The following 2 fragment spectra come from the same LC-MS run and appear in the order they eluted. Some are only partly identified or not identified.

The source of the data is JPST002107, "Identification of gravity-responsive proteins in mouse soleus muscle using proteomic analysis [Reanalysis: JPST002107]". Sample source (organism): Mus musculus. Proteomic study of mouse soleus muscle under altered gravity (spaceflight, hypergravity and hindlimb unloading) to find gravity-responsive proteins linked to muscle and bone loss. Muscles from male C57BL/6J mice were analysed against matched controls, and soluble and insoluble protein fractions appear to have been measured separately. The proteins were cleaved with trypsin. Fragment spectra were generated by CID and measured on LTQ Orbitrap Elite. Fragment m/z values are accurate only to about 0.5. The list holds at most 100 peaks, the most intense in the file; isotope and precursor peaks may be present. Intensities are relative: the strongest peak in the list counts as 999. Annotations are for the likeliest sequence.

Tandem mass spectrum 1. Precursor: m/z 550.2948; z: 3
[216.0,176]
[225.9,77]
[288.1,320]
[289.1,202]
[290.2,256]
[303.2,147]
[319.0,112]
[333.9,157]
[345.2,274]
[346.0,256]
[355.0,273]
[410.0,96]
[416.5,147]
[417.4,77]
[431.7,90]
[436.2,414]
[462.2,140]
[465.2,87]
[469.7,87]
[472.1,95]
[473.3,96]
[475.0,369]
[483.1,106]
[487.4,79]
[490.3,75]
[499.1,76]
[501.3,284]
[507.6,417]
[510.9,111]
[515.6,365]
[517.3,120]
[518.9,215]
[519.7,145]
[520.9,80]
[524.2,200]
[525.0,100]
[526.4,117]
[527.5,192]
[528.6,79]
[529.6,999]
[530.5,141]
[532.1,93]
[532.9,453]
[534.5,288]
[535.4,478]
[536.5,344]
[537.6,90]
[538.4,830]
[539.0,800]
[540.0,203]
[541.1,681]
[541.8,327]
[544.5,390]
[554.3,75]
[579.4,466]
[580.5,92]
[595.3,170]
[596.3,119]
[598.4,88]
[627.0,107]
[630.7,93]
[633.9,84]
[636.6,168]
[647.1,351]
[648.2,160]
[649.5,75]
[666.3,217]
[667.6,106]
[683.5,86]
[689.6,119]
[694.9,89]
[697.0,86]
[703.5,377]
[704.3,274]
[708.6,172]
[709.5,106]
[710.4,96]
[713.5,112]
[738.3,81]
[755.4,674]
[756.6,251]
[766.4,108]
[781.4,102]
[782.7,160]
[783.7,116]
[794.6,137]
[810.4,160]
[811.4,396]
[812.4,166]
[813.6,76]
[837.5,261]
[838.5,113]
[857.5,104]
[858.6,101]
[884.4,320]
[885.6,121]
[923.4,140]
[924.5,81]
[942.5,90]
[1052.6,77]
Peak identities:
216.0 → a2
225.9 → b2-H2O
303.2 → y2
416.5 → y3
507.6 → y12³⁺
518.9 → y8²⁺
544.5 → prec-H2O³⁺
554.3 → y9²⁺
579.4 → y4
580.5 → y4 13C
595.3 → b5-H2O
647.1 → y10²⁺
703.5 → y11²⁺
708.6 → y5
837.5 → y6
838.5 → y6 13C
1052.6 → b9-H2O
Candidate peptides:
- ENLK[Carbamidomethyl]AAQEEYIKR (90%)
Mods: carbamidomethylation on K4; Monoisotopic mass: 1647.8580 Da; Cleavages seen: 10 of 12; Measured neutral mass: 1647.863 Da; Residues whose order the peaks leave open: A6-Q7, K12-R13

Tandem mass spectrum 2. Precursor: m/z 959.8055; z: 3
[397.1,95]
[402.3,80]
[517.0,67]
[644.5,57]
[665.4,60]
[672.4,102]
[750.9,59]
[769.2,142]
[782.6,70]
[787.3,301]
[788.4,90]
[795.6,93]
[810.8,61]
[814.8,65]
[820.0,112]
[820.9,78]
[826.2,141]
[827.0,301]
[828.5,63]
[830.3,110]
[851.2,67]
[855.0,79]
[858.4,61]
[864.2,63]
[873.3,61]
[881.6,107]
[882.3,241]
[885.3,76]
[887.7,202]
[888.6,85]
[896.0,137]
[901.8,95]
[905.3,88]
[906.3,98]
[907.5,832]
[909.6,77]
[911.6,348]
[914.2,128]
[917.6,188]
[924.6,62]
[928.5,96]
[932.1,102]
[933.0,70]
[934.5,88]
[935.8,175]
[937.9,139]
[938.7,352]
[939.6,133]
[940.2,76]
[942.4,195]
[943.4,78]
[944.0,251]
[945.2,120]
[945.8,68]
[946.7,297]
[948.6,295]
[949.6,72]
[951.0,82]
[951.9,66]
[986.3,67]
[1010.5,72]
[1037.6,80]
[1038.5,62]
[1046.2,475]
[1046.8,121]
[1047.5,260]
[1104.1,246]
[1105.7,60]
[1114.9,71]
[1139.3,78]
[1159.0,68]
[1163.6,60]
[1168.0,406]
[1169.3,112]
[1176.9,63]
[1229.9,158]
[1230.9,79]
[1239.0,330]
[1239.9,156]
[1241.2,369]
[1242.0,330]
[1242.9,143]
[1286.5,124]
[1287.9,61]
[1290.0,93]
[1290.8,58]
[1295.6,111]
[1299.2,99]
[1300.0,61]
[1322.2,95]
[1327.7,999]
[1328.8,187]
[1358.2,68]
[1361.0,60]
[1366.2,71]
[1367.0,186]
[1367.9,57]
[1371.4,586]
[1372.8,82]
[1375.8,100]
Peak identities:
397.1 → b4
402.3 → y4
672.4 → b7
769.2 → b8-H2O
787.3 → y7 or b8
826.2 → b23³⁺
830.3 → a9
858.4 → b9
882.3 → y15²⁺
887.7 → b25³⁺
914.2 → y26³⁺
934.5 → y8
946.7 → y17²⁺
986.3 → b10
1010.5 → y18²⁺
1046.2 → y19²⁺ or b20²⁺
1047.5 → y9
1168.0 → y22²⁺
1239.0 → b23²⁺
1241.2 → y23²⁺
1295.6 → b24²⁺
1366.2 → b26²⁺
Candidate peptides:
- HSGDFGADAQGAM[Carbamidomethyl]SKALELFRNDIAAK (55%)
- HSGDFGADAQGAMSK[Carbamidomethyl]ALELFRNDIAAK (15%)
- something else (30%)
Measured neutral mass: 2876.395 Da